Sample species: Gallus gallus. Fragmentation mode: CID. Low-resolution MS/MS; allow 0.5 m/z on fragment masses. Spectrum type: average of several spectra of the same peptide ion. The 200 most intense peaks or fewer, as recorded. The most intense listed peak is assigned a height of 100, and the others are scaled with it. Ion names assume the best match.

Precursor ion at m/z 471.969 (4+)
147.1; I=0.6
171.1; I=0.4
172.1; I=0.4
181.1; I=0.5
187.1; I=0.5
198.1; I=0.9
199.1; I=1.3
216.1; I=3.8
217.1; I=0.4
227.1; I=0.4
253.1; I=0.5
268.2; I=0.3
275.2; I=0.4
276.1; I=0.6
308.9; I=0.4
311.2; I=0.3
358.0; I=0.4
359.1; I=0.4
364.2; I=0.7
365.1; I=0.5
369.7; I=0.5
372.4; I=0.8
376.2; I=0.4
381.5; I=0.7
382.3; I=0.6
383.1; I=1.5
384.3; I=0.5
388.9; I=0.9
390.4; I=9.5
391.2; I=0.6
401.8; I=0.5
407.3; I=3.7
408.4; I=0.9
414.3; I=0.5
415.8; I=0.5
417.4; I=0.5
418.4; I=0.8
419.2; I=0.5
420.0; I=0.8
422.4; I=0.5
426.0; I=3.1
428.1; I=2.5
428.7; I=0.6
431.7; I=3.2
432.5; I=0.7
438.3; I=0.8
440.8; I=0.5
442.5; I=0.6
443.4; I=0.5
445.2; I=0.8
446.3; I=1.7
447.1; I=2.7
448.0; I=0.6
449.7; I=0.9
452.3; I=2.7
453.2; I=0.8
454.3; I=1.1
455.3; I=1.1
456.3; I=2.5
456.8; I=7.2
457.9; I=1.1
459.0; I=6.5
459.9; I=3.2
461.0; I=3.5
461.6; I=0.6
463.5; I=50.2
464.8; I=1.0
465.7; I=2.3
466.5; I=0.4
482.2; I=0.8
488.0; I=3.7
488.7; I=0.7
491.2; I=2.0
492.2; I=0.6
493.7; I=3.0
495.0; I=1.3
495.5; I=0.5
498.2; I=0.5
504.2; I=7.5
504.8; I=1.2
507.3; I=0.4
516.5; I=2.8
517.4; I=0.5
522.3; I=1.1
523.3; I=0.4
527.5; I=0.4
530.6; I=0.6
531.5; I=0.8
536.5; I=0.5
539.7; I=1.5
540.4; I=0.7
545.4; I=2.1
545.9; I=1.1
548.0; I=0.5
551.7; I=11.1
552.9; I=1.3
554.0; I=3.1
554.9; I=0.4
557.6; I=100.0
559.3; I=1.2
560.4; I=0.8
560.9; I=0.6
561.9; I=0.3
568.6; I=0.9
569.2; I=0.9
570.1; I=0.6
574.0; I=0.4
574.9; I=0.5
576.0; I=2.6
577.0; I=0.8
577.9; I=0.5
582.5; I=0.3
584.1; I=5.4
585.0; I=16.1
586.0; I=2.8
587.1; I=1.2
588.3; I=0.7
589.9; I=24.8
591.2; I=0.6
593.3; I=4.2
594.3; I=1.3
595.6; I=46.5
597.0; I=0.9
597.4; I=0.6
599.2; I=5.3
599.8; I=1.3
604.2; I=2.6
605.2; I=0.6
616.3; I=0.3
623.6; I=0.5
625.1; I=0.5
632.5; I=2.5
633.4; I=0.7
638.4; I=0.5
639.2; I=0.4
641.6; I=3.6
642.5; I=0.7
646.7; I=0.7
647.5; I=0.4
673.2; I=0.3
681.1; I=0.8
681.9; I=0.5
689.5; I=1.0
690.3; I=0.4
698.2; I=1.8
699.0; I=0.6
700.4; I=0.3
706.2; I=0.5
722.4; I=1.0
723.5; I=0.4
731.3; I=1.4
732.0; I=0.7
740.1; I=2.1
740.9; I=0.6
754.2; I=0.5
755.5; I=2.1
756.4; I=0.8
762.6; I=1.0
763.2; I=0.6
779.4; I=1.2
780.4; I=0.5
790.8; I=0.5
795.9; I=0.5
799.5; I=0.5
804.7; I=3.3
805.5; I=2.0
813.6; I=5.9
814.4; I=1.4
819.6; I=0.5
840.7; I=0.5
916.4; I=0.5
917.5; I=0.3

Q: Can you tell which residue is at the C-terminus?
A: Lysine, i.e. K.

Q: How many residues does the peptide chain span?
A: Its length is 16 residues.

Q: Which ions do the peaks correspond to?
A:
  216.1 b2
  390.4 y7++ or y10+++
  407.3 y3
  408.4 y3 13C
  459.0 y8++
  491.2 b4
  492.2 b4 13C
  516.5 y9++
  551.7 y14-H2O+++ or y14-NH3+++
  554.0 b9++
  557.6 y14+++
  585.0 y10++
  593.3 y5
  594.3 y5 13C
  595.6 y15+++
  604.2 b5
  605.2 b5 13C
  641.6 y11++
  740.1 b13++
  755.5 y13++
  813.6 b14++

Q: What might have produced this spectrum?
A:
  TNC[Carbamidomethyl]DLLHDHGEADFLK 0.99

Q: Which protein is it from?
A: Albumin (ALB, P19121), residues 418 to 433.